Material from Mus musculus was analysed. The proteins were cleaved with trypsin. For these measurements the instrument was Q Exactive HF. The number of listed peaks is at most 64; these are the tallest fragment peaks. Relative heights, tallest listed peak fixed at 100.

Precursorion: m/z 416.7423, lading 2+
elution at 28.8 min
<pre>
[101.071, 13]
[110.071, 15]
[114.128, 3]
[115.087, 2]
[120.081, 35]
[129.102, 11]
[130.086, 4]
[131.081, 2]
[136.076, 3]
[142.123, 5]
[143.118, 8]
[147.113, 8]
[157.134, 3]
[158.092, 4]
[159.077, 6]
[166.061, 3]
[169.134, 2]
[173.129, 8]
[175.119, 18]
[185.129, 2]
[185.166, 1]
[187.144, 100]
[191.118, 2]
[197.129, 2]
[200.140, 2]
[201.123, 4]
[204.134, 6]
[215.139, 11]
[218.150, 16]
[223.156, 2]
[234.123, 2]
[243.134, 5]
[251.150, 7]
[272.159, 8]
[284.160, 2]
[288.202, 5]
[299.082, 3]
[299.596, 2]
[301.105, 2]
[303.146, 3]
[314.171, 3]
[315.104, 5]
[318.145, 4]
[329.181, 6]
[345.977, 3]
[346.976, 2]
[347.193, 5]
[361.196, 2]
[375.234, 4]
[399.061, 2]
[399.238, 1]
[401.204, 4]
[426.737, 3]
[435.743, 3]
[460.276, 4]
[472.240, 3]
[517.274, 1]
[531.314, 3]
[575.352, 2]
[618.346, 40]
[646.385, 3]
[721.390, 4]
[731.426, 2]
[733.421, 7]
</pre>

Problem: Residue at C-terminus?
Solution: K, that is, lysine.

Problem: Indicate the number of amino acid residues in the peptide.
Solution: 8 residues.

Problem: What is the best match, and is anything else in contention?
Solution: TLGTDVVK
Assignment confidence: probable

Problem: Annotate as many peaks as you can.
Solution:
m/z 129.10: y1-H2O+
m/z 130.09: y1-NH3+
m/z 147.11: y1+
m/z 187.14: a2+
m/z 197.13: b2-H2O+
m/z 215.14: b2+
m/z 272.16: b3+
m/z 314.17: internal DVV
m/z 460.28: y4+
m/z 618.35: y6+
m/z 731.43: y7+

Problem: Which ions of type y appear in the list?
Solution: y1, y4, y6 and y7.

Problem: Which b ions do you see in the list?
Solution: b2 and b3.

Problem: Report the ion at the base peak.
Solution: The ion a2+ accounts for m/z 187.144: the first 2 residues (TL), charge 1+, minus CO.

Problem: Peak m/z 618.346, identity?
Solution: Ion y6+ is the peak at m/z 618.346: the last 6 residues (GTDVVK), charge 1+.